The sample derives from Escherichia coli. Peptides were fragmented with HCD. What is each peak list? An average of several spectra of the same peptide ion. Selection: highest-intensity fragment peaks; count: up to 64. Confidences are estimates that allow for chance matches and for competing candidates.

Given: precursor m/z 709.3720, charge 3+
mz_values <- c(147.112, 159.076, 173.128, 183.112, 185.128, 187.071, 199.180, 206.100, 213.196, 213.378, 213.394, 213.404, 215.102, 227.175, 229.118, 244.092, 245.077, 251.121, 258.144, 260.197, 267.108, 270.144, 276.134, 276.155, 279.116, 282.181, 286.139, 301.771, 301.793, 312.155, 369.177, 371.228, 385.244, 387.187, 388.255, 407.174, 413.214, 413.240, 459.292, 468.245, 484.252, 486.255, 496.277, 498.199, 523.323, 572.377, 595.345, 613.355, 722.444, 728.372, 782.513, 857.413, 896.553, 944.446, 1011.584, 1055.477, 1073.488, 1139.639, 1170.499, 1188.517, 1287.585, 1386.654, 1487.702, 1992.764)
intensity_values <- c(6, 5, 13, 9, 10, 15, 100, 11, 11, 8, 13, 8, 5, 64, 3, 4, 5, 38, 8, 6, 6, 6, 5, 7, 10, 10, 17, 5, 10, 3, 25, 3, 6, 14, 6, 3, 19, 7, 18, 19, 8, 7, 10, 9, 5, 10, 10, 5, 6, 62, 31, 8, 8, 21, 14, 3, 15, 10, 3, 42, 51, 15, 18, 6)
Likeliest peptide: ILIGE[Methyl]VTVVDESEPFAHEK
Probability correct: 99%
Formula: C96H152N22O32; Calculated monoisotopic mass: 2125.0943 Da; Share of listed intensity explained: 52%; Cleavages seen: 13 of 18; Order not fixed by the main ion series: I3-V6, P14-F15
Peak identities: {"147.112": "y1", "199.180": "a2", "215.102": "internal VD", "227.175": "b2", "245.077": "internal DE", "258.144": "y2-H2O", "267.108": "internal HE", "276.155": "y2", "413.214": "y3", "413.240": "internal IGE[Methyl]V", "484.252": "y4", "722.444": "b7-H2O", "728.372": "y6", "857.413": "y7", "944.446": "y8", "1055.477": "y9-H2O", "1073.488": "y9", "1170.499": "y10-H2O", "1188.517": "y10", "1287.585": "y11", "1386.654": "y12", "1487.702": "y13"}